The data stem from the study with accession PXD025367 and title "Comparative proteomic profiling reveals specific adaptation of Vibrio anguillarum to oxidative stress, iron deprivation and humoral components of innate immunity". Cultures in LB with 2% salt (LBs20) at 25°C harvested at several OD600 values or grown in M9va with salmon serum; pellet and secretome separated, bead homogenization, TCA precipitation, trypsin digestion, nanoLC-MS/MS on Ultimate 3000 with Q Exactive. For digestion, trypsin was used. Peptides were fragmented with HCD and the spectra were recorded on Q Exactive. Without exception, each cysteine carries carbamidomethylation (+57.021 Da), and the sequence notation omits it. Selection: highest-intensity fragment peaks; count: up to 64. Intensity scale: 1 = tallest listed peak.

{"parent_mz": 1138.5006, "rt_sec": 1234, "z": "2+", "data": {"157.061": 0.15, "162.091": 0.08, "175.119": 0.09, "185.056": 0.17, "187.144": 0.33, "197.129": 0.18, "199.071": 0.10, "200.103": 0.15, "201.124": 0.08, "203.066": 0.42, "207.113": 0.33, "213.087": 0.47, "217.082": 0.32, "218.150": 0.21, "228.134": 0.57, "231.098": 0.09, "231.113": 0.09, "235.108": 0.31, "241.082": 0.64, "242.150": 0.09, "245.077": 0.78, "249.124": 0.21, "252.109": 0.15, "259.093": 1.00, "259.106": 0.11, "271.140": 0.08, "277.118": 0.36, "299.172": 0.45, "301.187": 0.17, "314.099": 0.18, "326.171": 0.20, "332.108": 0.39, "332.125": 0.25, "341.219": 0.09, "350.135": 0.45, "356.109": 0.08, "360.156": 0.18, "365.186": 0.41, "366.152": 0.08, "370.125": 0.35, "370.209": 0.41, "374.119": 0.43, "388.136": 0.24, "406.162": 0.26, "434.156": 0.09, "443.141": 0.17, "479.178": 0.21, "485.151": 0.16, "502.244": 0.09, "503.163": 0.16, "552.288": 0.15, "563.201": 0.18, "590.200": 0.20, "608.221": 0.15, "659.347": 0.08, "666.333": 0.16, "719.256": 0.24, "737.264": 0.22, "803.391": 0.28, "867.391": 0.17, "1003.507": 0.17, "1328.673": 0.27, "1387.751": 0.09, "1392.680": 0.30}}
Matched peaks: {"218.150": "y2", "365.186": "y3", "502.244": "y4", "867.391": "y7", "1392.680": "y12", "235.108": "b2", "350.135": "b3", "479.178": "b4", "608.221": "b5", "737.264": "b6", "201.124": "y2-NH3", "301.187": "y3-CH4SO", "552.288": "y5-CH4SO", "666.333": "y6-CH4SO", "803.391": "y7-CH4SO", "1003.507": "y9-CH4SO", "1328.673": "y12-CH4SO", "332.125": "b3-H2O", "719.256": "b6-H2O", "207.113": "a2", "314.099": "internal SDE-H2O", "326.171": "internal PDL", "332.108": "internal SDE", "356.109": "internal DEE-H2O", "360.156": "internal FPD", "366.152": "internal HNN", "370.125": "internal EEE-H2O", "374.119": "internal DEE", "388.136": "internal EEE", "406.162": "internal EEF", "503.163": "internal DEEE"}
Call: FSDEEEFPDLSLHNNHM[Oxidation]AK (0.99)
Monoisotopic mass: 2274.9852 Da | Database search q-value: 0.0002 | Observed mass: 2274.987 Da | Order taken from the database: F1-S2, P8-L12, H13-N15, A18-K19